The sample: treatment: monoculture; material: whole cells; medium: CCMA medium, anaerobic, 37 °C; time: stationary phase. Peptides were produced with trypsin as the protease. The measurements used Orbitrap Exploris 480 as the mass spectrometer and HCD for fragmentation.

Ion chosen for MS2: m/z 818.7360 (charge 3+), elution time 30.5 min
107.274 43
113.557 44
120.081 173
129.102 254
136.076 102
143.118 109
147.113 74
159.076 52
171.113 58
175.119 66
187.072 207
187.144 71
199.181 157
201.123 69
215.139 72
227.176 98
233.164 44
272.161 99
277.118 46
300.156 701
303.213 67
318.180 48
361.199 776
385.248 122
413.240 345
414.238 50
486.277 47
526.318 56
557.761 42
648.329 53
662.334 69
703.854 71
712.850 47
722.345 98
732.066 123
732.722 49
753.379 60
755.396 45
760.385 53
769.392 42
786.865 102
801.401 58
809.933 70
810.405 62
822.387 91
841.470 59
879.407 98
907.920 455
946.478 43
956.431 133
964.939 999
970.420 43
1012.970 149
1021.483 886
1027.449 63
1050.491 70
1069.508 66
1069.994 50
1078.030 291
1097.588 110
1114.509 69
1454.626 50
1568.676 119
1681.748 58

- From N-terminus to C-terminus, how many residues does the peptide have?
  Peptide length = 22 residues.

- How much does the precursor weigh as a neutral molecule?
  (m/z − 1.00728) × 3 = 2453.186 Da.

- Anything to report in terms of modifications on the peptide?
  No, there is none to report.

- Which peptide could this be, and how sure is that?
  GEIIINGNAENYVGSAYRGDWR, 0.99

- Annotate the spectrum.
  y17²⁺ 964.939
y18²⁺ 1021.483
y2 361.199
b3 300.156
y16²⁺ 907.920
b4 413.240
y19²⁺ 1078.030
b2 187.072
internal II-CO 199.181
y18-NH3²⁺ 1012.970
y17-NH3²⁺ 956.431
a4 385.248
Imm-Y 136.076
y13²⁺ 786.865
a3 272.161
y12²⁺ 722.345
y15²⁺ 879.407
internal II 227.176
y14²⁺ 822.387
y19-NH3²⁺ 1069.508
y1 175.119
a2 159.076